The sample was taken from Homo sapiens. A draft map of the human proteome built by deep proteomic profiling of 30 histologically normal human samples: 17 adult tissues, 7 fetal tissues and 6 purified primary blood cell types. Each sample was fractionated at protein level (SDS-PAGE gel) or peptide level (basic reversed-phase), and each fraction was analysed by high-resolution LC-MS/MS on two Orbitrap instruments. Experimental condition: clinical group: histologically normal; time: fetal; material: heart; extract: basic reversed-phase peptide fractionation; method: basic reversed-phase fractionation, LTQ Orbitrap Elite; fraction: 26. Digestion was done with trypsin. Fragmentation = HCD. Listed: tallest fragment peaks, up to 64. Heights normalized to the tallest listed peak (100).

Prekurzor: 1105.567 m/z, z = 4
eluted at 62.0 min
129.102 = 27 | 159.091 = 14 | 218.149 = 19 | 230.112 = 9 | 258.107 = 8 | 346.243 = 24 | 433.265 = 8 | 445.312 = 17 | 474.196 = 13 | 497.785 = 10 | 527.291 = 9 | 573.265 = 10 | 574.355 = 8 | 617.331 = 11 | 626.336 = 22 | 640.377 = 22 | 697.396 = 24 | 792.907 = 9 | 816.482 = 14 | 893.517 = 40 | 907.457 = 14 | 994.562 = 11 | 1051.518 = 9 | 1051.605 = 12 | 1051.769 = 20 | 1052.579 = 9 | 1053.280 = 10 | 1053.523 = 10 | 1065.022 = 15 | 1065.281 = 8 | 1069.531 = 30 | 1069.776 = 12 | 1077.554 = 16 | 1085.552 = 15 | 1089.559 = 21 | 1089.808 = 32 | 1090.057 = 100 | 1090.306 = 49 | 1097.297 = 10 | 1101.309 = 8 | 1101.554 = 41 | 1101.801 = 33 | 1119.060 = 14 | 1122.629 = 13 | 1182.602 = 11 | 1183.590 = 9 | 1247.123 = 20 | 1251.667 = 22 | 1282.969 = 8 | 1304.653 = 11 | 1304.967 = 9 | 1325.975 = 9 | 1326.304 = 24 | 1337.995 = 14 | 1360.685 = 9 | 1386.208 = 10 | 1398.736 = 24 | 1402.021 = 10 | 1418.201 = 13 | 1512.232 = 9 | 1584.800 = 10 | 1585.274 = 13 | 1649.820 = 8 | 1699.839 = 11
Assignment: LREQLGPVTQEFWDNLEKETEGLRQEM(+15.99)SKDLEEVKAK [firm, 99%]
Modified residues: oxidation on M27
Calculated mass: 4418.2064 Da
Source protein: Apolipoprotein A-I (APOA1, P02647)
Identified fragments: y1-H2O (129.102), Imm-W (159.091), y2 (218.149), y3 (346.243), y4 (445.312), b9 2+ (497.785), b4 (527.291), y5 (574.355), b11-H2O 2+ (617.331), b11 2+ (626.336), b5 (640.377), b6 (697.396), b13 2+ (792.907), y7 (816.482), b8 (893.517), b9 (994.562), prec-CH4SO 4+ (1089.559), prec-CH4SO 4+ isotope (1089.808), prec-CH4SO 4+ 2nd isotope (1090.057), prec-CH4SO 4+ 3rd isotope (1090.306), prec-NH3 4+ (1101.309), prec-NH3 4+ isotope (1101.554), prec-NH3 4+ 2nd isotope (1101.801), b10 (1122.629), y20 2+ (1182.602), y21 2+ (1247.123), b11 (1251.667), y23 2+ (1360.685), y24-CH4SO 2+ (1386.208), b12 (1398.736), y24 2+ (1418.201), b13 (1584.800), b14 (1699.839)